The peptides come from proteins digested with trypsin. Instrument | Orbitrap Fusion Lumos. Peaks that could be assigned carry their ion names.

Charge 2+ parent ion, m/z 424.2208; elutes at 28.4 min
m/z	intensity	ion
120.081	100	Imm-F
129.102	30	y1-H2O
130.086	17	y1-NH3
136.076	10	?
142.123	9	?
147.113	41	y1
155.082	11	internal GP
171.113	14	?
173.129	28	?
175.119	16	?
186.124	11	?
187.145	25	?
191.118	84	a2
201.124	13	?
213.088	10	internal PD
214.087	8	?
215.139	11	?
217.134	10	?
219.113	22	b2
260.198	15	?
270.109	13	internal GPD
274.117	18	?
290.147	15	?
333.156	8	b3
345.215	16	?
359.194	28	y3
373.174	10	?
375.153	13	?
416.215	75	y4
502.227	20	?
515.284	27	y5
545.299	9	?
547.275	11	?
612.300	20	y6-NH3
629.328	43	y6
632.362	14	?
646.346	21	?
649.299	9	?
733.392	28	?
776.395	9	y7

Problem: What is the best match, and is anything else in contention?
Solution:
* AFNVGPDK (0.99)

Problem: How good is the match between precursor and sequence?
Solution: Theory gives m/z 424.2191; the error is then +4.1 ppm.

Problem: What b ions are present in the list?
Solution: b2 and b3.

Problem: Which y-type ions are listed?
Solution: y1, y3, y4, y5, y6 and y7.

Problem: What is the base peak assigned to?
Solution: The ion observed at m/z 120.081 is Imm-F. It represents the immonium ion of phenylalanine.